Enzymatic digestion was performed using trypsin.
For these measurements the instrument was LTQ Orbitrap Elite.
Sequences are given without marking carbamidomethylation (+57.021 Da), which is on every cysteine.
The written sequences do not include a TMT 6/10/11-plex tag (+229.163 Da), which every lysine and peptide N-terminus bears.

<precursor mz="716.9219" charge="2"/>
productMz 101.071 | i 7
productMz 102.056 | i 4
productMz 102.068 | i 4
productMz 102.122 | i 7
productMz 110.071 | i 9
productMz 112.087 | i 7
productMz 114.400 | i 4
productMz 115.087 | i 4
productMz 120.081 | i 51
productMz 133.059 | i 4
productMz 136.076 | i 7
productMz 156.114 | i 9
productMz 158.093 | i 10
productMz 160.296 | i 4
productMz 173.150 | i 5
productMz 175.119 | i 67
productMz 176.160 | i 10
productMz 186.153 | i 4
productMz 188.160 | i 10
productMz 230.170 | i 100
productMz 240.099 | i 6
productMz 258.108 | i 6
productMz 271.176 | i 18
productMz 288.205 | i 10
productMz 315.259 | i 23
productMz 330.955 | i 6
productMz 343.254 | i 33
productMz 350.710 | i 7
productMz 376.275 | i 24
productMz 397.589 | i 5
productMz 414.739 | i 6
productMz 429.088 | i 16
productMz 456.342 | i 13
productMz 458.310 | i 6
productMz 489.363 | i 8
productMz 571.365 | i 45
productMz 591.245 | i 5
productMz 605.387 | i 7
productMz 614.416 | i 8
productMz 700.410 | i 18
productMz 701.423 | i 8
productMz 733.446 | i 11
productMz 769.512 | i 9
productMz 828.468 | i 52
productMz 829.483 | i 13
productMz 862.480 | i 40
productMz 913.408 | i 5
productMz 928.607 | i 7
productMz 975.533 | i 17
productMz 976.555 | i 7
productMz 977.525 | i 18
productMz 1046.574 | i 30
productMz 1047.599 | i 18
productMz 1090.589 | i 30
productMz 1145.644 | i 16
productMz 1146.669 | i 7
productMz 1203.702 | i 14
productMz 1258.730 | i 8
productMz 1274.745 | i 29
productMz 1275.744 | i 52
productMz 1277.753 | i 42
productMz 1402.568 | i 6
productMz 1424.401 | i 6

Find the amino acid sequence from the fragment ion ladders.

The precursor sits at m/z 716.9219 with charge 2+, so the neutral mass is 1431.829 Da.

y ladder, read from the C-terminal end, beginning with water plus a proton (19.018):
y1 175.119: +156.101 = R
y2 288.205: +113.086 = L/I
y4 458.310: +170.105 = a gap that may be A + V, or G + L/I (this step gives no order)
y5 605.387: +147.077 = F
y6 733.446: +128.059 = Q
y7 862.480: +129.034 = E
y9 1090.589: +228.109 = a gap that may be D + L/I, or E + V, or M + P (this step gives no order)
Subtracting the last y ion from MH+: 342.25 = L/I with the terminal +229.16

b series, N-terminal end first, starting from the mass of a proton (1.007):
b1 343.254: +342.247 = L/I with the terminal +229.16
b2 456.342: +113.088 = L/I
b3 571.365: +115.023 = D
b4 700.410: +129.045 = E
b5 828.468: +128.058 = Q
b6 975.533: +147.065 = F
b7 1046.574: +71.041 = A
b8 1145.644: +99.070 = V
b9 1258.730: +113.086 = L/I
Difference between MH+ less water and the last b ion: 156.10 = R

The peptide matched here is LLDEQFAVLR; its mass is calculated as 1431.829 Da. Telling L from I takes more than these masses.

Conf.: confident, 99%
Assignments: 230.170 -> intact tag; 175.119 -> y1; 828.468 -> b5; 120.081 -> Imm-F; 571.365 -> b3; 862.480 -> y7; 343.254 -> b1; 1046.574 -> b7; 1090.589 -> y9; 315.259 -> a1; 700.410 -> b4; 271.176 -> y2-NH3; 975.533 -> b6; 1145.644 -> b8; 456.342 -> b2; 733.446 -> y6; 158.093 -> y1-NH3; 288.205 -> y2; 1258.730 -> b9; 112.087 -> Imm-R-NH3; 605.387 -> y5; 101.071 -> Imm-Q; 240.099 -> internal-EQ-H2O; 258.108 -> internal-EQ; 458.310 -> y4; 102.056 -> Imm-E